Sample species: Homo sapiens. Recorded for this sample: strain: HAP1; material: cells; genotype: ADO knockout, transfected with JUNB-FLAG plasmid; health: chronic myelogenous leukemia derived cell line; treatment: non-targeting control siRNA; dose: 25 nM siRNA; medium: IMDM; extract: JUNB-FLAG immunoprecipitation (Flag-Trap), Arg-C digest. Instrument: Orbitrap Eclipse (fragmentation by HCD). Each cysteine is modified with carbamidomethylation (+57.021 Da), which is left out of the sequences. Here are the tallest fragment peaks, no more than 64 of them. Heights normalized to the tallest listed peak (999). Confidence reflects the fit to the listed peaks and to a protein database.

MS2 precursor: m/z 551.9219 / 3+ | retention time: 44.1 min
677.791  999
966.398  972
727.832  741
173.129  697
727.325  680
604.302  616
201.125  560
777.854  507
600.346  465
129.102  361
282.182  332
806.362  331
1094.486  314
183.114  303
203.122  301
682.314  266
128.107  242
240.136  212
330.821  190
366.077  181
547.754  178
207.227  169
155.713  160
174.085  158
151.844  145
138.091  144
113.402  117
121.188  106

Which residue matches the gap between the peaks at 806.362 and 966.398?
The spacing comes out at 160.036. That corresponds to cysteine (C) with carbamidomethylation, residue mass 160.031.

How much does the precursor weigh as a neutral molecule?
Take the m/z, subtract 1.00728, multiply what remains by 3, and you get 1652.744 Da.

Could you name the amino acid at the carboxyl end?
That is arginine (R).

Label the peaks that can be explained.
604.302,y4
806.362,y6
966.398,y7
1094.486,y8
547.754,y8²⁺
677.791,y10²⁺
727.325,y11²⁺
777.854,y12²⁺
201.125,b2
183.114,b2-H2O
282.182,b3-H2O
173.129,a2
727.832,y11²⁺ M+1

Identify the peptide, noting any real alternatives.
VTVMEKCSDGWWR (near certain)

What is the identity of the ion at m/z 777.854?
The peak at m/z 777.854 belongs to y12²⁺, i.e. the last 12 residues (TVMEKCSDGWWR), charge 2+.